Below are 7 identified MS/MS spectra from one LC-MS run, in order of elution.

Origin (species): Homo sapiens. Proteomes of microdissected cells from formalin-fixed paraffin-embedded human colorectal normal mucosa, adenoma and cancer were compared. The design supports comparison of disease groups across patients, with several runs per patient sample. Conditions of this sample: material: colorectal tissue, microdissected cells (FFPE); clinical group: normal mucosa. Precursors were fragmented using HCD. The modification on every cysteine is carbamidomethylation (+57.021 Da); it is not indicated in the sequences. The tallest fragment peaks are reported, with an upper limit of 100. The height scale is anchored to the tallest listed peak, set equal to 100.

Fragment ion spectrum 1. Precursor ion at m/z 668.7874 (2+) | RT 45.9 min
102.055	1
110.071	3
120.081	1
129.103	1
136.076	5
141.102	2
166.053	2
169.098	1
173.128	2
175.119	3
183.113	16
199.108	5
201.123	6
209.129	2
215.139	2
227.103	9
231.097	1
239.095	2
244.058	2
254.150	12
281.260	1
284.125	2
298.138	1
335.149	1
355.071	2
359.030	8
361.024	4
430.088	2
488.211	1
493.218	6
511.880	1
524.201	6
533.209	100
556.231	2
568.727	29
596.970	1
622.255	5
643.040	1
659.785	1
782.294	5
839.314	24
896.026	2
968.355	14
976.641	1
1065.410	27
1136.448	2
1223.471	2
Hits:
1. LSAPEGCESACR (confidence 99%)
PTMs: only the fixed ones
Precursor error: +4.1 ppm
Observed mass: 1335.560 Da
Peak assignments:
  175.119 y1
  335.149 y2
  493.218 y4
  622.255 y5
  782.294 y6
  839.314 y7
  968.355 y8
  1065.410 y9
  533.209 y9^2+
  1136.448 y10
  568.727 y10^2+
  1223.471 y11
  201.123 b2
  524.201 y9-H2O^2+
  183.113 b2-H2O
  254.150 b3-H2O
  173.128 a2
  659.785 parent-H2O^2+
  141.102 int(AP-CO)
  169.098 int(AP)
  199.108 int(PE-CO)
  227.103 int(PE)
  284.125 int(PEG)
  298.138 int(APE)
  102.055 Imm-E

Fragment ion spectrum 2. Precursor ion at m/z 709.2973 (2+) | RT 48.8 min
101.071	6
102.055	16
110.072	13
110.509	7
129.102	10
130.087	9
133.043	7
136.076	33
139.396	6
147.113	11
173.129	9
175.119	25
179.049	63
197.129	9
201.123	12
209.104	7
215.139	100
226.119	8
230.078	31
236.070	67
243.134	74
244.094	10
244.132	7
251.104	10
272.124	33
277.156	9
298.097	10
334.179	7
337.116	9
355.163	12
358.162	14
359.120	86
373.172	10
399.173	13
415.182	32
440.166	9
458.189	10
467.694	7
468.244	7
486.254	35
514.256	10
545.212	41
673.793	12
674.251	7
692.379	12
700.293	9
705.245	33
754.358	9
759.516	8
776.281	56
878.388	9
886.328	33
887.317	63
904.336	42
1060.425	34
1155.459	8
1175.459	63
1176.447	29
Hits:
1. LEDGVQACHATGC (confidence 99%)
PTMs: only the fixed ones
Precursor error: +2.7 ppm
Observed mass: 1416.580 Da
Peak assignments:
  179.049 y1
  236.070 y2
  337.116 y3
  545.212 y5
  705.245 y6
  776.281 y7
  904.336 y8
  1060.425 y10
  1175.459 y11
  243.134 b2
  358.162 b3
  415.182 b4
  514.256 b5
  886.328 y8-H2O
  887.317 y8-NH3
  215.139 a2
  486.254 a5
  700.293 parent-H2O^2+
  209.104 int(HA)
  272.124 int(DGV)
  298.097 int(CH)
  101.071 Imm-Q
  102.055 Imm-E
  110.072 Imm-H
  133.043 Imm-C(cam)

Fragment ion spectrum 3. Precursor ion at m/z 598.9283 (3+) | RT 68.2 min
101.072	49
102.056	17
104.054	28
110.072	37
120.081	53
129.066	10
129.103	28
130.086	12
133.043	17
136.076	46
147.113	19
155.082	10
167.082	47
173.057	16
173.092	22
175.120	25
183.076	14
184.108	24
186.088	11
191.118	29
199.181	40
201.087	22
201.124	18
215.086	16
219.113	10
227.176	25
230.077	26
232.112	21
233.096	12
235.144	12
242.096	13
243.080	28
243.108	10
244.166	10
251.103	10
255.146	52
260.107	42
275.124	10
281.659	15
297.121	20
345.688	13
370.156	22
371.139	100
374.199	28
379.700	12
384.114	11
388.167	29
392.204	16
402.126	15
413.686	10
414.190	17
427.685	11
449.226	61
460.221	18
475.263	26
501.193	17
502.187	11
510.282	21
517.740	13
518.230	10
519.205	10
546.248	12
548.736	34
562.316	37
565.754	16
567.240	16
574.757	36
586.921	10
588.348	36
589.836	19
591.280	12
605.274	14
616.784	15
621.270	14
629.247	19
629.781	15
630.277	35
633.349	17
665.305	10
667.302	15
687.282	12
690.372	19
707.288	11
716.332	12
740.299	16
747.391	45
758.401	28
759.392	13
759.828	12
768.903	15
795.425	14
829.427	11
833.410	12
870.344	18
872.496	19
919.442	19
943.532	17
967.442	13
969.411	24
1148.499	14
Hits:
1. QMQMQGGDGDGGALGHHV (confidence 99%)
PTMs: none
Precursor error: +3.2 ppm
Observed mass: 1793.763 Da
Peak assignments:
  255.146 y2
  392.204 y3
  449.226 y4
  562.316 y5
  281.659 y5^2+
  633.349 y6
  690.372 y7
  345.688 y7^2+
  747.391 y8
  374.199 y8^2+
  919.442 y10
  460.221 y10^2+
  517.740 y11^2+
  546.248 y12^2+
  1148.499 y13
  574.757 y13^2+
  260.107 b2
  388.167 b3
  519.205 b4
  565.754 y13-H2O^2+
  629.781 y14-H2O^2+
  630.277 y14-NH3^2+
  759.828 y16-NH3^2+
  242.096 b2-H2O
  243.080 b2-NH3
  370.156 b3-H2O
  371.139 b3-NH3
  501.193 b4-H2O
  502.187 b4-NH3
  629.247 b5-H2O
  101.072 a1
  232.112 a2
  129.066 int(GA)
  173.057 int(GD)
  186.088 int(QG)
  230.077 int(GGD)
  243.108 int(QGG)
  275.124 int(HH)
  104.054 Imm-M
  110.072 Imm-H
Probable second peptide in the scan: MEGHYVHAGNIIATQR/3 at m/z 599.64, with y1 175.120, y4 475.263, y5 588.348, y8 872.496, y9 943.532

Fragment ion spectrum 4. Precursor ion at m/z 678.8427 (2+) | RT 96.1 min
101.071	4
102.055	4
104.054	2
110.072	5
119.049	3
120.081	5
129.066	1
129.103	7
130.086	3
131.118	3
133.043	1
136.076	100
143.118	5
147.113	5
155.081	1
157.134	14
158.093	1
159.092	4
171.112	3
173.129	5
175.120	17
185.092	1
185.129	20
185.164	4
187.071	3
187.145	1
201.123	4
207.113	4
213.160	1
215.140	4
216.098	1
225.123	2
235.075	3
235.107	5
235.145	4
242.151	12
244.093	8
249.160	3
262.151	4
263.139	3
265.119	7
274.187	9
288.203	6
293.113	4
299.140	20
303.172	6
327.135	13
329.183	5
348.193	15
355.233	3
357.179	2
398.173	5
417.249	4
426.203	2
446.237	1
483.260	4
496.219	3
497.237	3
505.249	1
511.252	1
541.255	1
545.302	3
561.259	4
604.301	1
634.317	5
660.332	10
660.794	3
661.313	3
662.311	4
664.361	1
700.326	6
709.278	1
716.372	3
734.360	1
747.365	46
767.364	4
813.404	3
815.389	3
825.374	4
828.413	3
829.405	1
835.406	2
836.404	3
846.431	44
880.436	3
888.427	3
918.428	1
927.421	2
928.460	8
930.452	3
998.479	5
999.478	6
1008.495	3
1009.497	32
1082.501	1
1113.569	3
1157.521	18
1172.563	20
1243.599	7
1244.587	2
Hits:
1. IAYYVSNEELR (confidence 99%)
PTMs: none
Precursor error: -0.9 ppm
Observed mass: 1355.671 Da
Peak assignments:
  175.120 y1
  288.203 y2
  417.249 y3
  660.332 y5
  747.365 y6
  846.431 y7
  1009.497 y8
  505.249 y8^2+
  1172.563 y9
  1243.599 y10
  185.129 b2
  348.193 b3
  511.252 b4
  158.093 y1-NH3
  829.405 y7-NH3
  157.134 a2
  483.260 a4
  207.113 int(AY-CO)
  216.098 int(NE-CO)
  235.107 int(AY)
  235.145 int(YV-CO)
  244.093 int(NE)
  263.139 int(YV)
  299.140 int(YY-CO)
  327.135 int(YY)
  398.173 int(AYY)
  426.203 int(YYV)
  497.237 int(AYYV)
  102.055 Imm-E
  136.076 Imm-Y

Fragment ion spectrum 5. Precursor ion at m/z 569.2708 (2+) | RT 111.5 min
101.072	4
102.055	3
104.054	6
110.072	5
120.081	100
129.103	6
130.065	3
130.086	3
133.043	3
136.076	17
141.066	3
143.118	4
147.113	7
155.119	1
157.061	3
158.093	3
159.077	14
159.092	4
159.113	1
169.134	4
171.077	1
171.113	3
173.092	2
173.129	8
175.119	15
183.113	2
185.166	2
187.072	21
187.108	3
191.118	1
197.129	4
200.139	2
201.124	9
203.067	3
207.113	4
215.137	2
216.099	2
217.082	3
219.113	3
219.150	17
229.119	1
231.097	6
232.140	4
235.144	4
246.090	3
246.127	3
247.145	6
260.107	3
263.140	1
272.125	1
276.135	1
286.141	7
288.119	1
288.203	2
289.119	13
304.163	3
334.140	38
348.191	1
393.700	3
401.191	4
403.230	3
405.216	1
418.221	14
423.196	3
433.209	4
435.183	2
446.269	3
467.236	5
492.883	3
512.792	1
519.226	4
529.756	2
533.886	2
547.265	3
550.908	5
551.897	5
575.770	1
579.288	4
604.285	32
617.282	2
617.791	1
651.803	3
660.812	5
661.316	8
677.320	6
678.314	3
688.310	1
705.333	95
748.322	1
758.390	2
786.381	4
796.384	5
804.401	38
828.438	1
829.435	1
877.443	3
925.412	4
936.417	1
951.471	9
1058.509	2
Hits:
1. DAFVTGEWGR (confidence 99%)
PTMs: none
Precursor error: +1.7 ppm
Observed mass: 1136.527 Da
Peak assignments:
  175.119 y1
  232.140 y2
  418.221 y3
  547.265 y4
  604.285 y5
  705.333 y6
  804.401 y7
  951.471 y8
  187.072 b2
  334.140 b3
  433.209 b4
  158.093 y1-NH3
  401.191 y3-NH3
  688.310 y6-NH3
  393.700 y7-H2O^2+
  467.236 y8-H2O^2+
  159.077 a2
  405.216 a4
  173.129 int(VT-CO)
  183.113 int(VT-H2O)
  191.118 int(AF-CO)
  201.124 int(VT)
  219.113 int(AF)
  219.150 int(FV-CO)
  247.145 int(FV)
  288.119 int(TGE)
  348.191 int(FVT)
  102.055 Imm-E
  120.081 Imm-F
  159.092 Imm-W

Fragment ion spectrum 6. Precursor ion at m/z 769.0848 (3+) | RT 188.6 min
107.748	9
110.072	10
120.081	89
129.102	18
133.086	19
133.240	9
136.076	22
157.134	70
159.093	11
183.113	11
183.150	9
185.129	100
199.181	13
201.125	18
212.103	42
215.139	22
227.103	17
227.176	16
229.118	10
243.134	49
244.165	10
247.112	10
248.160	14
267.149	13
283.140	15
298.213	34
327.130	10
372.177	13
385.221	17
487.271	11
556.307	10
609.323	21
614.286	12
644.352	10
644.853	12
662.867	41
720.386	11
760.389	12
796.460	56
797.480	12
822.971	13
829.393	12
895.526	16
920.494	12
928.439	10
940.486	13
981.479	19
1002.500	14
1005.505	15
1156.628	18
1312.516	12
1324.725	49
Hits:
1. ALLEEVDPNPANFVGAGIIHTK (confidence 90%)
PTMs: none
Precursor error: +9.2 ppm
Observed mass: 2304.233 Da
Peak assignments:
  248.160 y2
  385.221 y3
  796.460 y8
  895.526 y9
  1156.628 y11
  1324.725 y13
  662.867 y13^2+
  185.129 b2
  298.213 b3
  556.307 b5
  981.479 b9
  129.102 y1-H2O
  157.134 a2
  199.181 int(LL-CO)
  212.103 int(PN)
  215.139 int(LE-CO)
  227.176 int(LL)
  229.118 int(EV)
  243.134 int(LE)
  283.140 int(NPA)
  327.130 int(DPN)
  110.072 Imm-H
  120.081 Imm-F

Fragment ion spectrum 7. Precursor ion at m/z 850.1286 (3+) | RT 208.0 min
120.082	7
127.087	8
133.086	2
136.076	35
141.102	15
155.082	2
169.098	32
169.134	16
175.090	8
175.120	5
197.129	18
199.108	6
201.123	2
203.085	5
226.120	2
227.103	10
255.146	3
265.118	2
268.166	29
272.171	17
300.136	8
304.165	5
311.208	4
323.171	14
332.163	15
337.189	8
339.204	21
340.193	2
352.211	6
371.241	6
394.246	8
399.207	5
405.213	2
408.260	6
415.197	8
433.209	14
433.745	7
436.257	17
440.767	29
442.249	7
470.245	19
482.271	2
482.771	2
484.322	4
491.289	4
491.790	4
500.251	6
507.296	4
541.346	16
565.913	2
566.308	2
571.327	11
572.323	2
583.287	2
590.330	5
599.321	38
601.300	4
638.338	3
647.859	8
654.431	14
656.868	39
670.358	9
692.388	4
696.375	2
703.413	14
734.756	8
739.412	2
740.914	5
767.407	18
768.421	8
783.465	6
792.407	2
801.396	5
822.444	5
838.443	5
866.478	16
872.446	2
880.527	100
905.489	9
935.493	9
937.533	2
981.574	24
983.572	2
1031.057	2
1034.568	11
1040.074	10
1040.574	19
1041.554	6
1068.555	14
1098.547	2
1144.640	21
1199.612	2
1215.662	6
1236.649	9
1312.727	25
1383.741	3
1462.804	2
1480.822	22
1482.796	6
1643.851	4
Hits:
1. AMPVAPGPALYPAPAYTPELGLVPR (confidence 99%)
PTMs: none
Precursor error: +3.1 ppm
Observed mass: 2547.364 Da
Peak assignments:
  175.120 y1
  272.171 y2
  371.241 y3
  484.322 y4
  541.346 y5
  654.431 y6
  783.465 y7
  880.527 y8
  440.767 y8^2+
  981.574 y9
  491.289 y9^2+
  1144.640 y10
  1215.662 y11
  1312.727 y12
  656.868 y12^2+
  692.388 y13^2+
  1480.822 y14
  740.914 y14^2+
  822.444 y15^2+
  1040.074 y20^2+
  203.085 b2
  300.136 b3
  399.207 b4
  470.245 b5
  792.407 b9
  905.489 b10
  1068.555 b11
  1236.649 b13
  255.146 y2-NH3
  647.859 y12-H2O^2+
  1462.804 y14-H2O
  1031.057 y20-H2O^2+
  175.090 a2
  442.249 a5
  127.087 int(PG-CO)
  141.102 int(AP-CO)
  155.082 int(PG)
  169.098 int(AP)
  169.134 int(PV-CO)
  197.129 int(PV)
  199.108 int(TP)
  226.120 int(APG)
  227.103 int(PE)
  265.118 int(YT)
  268.166 int(PVA)
  323.171 int(APGP)
  332.163 int(YPA)
  337.189 int(PAPA)
  339.204 int(GPAL)
  433.209 int(PAYT)
  436.257 int(PGPAL)
  500.251 int(PAPAY)
  599.321 int(PGPALY)
  601.300 int(PAPAYT)
  136.076 Imm-Y
  491.790 y9^2+ iso1
  1040.574 y20^2+ iso1